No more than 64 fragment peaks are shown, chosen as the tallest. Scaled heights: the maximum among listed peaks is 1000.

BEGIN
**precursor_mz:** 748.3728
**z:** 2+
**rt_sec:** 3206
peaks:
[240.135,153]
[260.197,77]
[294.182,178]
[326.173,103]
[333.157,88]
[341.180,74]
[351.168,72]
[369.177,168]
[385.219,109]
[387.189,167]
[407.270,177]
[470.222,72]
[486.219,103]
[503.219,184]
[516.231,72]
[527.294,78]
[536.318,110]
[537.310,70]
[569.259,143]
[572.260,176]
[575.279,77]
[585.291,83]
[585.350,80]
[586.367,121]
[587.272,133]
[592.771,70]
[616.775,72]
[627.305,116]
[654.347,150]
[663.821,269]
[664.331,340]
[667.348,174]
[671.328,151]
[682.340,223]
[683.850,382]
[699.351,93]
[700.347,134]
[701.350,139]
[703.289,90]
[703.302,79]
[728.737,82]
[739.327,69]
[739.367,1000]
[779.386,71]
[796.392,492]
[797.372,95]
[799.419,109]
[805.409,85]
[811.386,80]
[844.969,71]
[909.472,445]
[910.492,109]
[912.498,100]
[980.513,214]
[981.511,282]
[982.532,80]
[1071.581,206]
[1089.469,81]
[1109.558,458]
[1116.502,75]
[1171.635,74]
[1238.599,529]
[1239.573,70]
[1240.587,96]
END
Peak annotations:
240.135,b_2-H2O
294.182,y_2
369.177,b_3-H2O
387.189,b_3
407.270,y_3
503.219,int LEME
516.231,b_4
536.318,y_4
569.259,b_5-H2O
587.272,b_5
592.771,b_10-H2O++
667.348,y_5
682.340,b_6-H2O
683.850,y_11++
700.347,b_6
739.367,parent-H2O++
796.392,y_6
811.386,b_7-H2O
909.472,y_7
980.513,y_8
1089.469,b_9
1109.558,y_9
1238.599,y_10
Rank 1: EKEEALEMEIFK, almost certain
Molecular formula: C66H106N14O23S; Precursor mass error: +2.3 ppm; Matched intensity: 56%; Backbone bonds with an ion: 10 of 11; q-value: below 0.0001; Neutral mass: 1494.731 Da

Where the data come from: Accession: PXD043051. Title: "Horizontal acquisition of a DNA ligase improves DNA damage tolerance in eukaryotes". The sample originates from Adineta vaga. Sample details: material: whole animal soluble protein extract. Proteins were subjected to digestion with trypsin. The mass spectrometer was timsTOF Pro.